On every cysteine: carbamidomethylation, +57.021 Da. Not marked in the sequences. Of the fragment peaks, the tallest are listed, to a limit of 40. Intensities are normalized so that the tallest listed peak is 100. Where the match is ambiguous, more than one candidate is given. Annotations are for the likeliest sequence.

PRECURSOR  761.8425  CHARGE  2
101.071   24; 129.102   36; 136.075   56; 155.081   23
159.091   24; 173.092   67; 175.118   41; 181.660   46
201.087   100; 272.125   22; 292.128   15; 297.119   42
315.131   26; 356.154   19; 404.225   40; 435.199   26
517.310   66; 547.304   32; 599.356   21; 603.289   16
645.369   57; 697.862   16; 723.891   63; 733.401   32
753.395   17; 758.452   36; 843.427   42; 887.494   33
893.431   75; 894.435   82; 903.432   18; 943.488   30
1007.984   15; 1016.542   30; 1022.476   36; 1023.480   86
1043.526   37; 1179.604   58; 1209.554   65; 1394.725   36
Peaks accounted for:
y1 +R: 175.118
y4 +CLV: 547.304
y6 +SV: 733.401
y7 +C: 893.431
y8 +E: 1022.476
b3 +EGQ: 315.131
b3-18: 297.119
Imm-Q: 101.071
Imm-W: 159.091
y7 iso1: 894.435
Peptide candidates:
1. EGQWECSVCLVR: 99%
Formula: C63H99N19O21S2 | Explained intensity: 26% | Protein match: E3 SUMO-protein ligase RanBP2 (Ranbp2, Q9ERU9) | Organism: Mus musculus

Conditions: The sample was obtained from Mus musculus. Sample details: material: keratinocytes; genotype: Cre-inducible TurboID-MAP3K1 transgenic. Proteins were digested with trypsin. Peptides were fragmented with HCD and the spectra were recorded on Orbitrap Eclipse.